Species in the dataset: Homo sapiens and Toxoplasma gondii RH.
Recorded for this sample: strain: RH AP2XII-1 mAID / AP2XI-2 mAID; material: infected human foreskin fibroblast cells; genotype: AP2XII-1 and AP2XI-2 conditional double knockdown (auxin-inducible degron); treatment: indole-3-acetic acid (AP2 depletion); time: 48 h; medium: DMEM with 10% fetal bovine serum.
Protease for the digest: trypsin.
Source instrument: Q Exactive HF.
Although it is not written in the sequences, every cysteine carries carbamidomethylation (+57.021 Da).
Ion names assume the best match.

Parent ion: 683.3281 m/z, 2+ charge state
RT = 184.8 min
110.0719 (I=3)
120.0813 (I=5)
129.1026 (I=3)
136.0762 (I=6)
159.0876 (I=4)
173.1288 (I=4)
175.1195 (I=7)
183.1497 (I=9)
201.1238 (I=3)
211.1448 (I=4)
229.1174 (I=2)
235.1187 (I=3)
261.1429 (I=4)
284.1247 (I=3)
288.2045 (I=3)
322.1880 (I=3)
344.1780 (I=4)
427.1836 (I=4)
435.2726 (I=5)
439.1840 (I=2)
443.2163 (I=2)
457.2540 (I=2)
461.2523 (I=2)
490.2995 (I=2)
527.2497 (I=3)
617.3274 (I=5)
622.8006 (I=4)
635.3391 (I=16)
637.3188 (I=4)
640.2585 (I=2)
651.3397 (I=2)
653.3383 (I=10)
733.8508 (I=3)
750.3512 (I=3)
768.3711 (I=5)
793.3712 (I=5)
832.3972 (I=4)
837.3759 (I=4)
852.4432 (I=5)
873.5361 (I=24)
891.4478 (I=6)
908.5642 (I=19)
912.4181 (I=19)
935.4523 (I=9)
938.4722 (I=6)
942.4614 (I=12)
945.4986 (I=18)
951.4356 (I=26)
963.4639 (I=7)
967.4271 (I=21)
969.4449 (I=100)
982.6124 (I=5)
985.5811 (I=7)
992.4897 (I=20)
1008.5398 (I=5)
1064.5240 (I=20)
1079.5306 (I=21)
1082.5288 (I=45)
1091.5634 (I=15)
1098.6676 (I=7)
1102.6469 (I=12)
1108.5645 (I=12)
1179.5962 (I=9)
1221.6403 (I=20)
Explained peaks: {"immonium F": 120.0813, "y1": 175.1195, "PL-28 internal": 183.1497, "PL internal": 211.1448, "b3": 284.1247, "y2": 322.1880, "y3": 435.2726, "PLGGSD internal": 527.2497, "y4": 653.3383, "y5-18": 750.3512, "y5": 768.3711, "y7": 912.4181, "y8-18": 951.4356, "y8": 969.4449, "y9-18": 1064.5240, "y9": 1082.5288}
Leading candidate: DAPLGGSDW(+31.99)IFR
Match confidence: 0.90
Chemical formula: C61H88N16O20
Calculated mass: 1364.6361 Da
Matched intensity: 43%
Cleavages seen: 8 of 11
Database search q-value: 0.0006
Residues the ladder does not order: D1-P3, G6-S7